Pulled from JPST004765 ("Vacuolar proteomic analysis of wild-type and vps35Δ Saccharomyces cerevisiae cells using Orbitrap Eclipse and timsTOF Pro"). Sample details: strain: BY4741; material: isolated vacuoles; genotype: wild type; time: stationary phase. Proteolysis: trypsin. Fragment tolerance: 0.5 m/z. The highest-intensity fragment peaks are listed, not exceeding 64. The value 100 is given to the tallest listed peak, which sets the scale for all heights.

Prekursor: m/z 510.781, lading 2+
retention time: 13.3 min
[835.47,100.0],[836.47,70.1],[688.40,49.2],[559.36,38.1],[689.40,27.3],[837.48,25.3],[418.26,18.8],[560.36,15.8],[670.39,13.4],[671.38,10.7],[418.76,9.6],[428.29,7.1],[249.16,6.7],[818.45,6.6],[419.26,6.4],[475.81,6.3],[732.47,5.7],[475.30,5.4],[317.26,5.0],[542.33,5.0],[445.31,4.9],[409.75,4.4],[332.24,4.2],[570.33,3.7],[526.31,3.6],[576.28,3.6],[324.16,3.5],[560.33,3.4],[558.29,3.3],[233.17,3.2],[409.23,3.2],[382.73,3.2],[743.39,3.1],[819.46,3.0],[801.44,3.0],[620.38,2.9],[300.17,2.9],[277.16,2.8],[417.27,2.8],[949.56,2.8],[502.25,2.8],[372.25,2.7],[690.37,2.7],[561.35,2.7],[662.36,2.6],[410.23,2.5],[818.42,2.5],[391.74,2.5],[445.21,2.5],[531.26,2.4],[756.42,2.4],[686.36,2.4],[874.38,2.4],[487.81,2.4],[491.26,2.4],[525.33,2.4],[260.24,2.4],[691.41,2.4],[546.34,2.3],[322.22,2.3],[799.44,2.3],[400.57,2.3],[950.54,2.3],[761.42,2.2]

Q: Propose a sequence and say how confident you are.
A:
1. AIM[Oxidation]LGGLAMK (confidence 0.99)

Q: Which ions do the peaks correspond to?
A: a4 417.27; y8(2+) 418.76; b6 559.36; b6 13C 560.33; y6 576.28; b8 743.39; y8 836.47; y8 13C 837.48; y9 949.56

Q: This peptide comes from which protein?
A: Glutamate decarboxylase (GAD1, Q04792), residues 157 to 166.

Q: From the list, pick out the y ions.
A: y6, y8 and y9.

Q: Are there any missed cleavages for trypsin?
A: No.